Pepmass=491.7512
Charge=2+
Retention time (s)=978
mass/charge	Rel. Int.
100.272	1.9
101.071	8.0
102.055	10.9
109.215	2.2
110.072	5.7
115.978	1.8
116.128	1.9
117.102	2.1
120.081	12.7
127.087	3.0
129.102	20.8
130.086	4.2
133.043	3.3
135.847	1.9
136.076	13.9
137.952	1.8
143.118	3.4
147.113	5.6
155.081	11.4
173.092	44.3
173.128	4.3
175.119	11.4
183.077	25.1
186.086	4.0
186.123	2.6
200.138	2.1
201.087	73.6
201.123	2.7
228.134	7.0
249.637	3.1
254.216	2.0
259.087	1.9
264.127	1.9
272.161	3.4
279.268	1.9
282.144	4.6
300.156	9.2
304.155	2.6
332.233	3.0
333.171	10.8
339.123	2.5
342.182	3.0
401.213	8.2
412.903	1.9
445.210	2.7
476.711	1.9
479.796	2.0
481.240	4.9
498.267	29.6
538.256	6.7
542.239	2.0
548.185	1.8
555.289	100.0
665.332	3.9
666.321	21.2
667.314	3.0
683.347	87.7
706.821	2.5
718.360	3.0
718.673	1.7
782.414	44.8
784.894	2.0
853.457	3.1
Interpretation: (ac)-SAVQGPPER
How sure: near certain
Elemental formula: C41H67N13O15
Theoretical neutral mass: 981.4880 Da
Precursor mass error: -0.1 ppm
Bond coverage: 7 of 8
Neutral mass: 981.488 Da
Order not fixed by the main ion series: P7-E8
Assignments: y1 +R = 175.119, y3 +PE = 401.213, y4 +P = 498.267, y4++ = 249.637, y5 +G = 555.289, y6 +Q = 683.347, y7 +V = 782.414, y8 +A = 853.457, b2 +(ac)-SA = 201.087, b3 +V = 300.156, y4-NH3 = 481.240, y6-H2O = 665.332, y6-NH3 = 666.321, y6-H2O++ = 333.171, b2-H2O = 183.077, b3-H2O = 282.144, a1 = 102.055, a2 = 173.092, a3 = 272.161, GP-CO internal = 127.087, GP internal = 155.081, QG internal = 186.086, VQ-CO internal = 200.138, VQ internal = 228.134, imm(Q) = 101.071

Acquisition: The sample was prepared from Homo sapiens. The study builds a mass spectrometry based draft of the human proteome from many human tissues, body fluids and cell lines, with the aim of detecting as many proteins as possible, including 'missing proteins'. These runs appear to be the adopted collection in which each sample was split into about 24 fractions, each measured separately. The protease here was trypsin. Tandem mass spectra were obtained by HCD.